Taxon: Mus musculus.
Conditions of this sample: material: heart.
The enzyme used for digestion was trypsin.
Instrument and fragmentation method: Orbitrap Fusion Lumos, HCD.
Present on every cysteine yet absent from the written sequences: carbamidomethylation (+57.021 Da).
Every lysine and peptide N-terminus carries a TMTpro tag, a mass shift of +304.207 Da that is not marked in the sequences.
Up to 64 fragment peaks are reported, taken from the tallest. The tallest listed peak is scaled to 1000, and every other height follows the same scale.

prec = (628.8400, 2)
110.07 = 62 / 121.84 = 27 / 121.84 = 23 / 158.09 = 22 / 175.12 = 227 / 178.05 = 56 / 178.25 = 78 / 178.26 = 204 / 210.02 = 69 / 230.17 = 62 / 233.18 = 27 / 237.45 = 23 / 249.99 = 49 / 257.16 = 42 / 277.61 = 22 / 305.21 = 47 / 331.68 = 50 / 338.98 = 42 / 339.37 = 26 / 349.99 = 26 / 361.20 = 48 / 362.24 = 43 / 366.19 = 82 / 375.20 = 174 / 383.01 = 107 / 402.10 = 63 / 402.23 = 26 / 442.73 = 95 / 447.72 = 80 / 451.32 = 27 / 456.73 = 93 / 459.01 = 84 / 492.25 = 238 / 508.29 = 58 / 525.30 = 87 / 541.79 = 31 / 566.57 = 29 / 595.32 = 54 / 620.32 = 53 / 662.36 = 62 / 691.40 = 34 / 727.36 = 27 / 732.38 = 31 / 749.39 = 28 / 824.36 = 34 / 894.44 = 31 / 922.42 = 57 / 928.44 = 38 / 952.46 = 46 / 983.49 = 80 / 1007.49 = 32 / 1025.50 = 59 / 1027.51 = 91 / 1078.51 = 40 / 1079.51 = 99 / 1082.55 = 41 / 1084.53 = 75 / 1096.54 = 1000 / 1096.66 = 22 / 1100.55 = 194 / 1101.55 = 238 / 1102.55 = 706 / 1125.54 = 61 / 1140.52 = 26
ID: GYHSYAVR
Assignment confidence: 0.99
Mods: only the fixed ones; Calculated mass: 1255.6634 Da; Error: +1.6 ppm; Intensity explained: 28%; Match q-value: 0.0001; Order not shown by the fragments: none
Peak annotations: 175.12 is y1, 508.29 is y4, 595.32 is y5, 732.38 is y6, 362.24 is b1, 525.30 is b2, 662.36 is b3, 749.39 is b4, 375.20 is b4^2+, 456.73 is b5^2+, 983.49 is b6, 492.25 is b6^2+, 541.79 is b7^2+, 158.09 is y1-17, 257.16 is y2-17, 366.19 is b4-18^2+, 894.44 is b5-18, 447.72 is b5-18^2+, 620.32 is parent-17^2+, 110.07 is imm(H), 305.21 is intact tag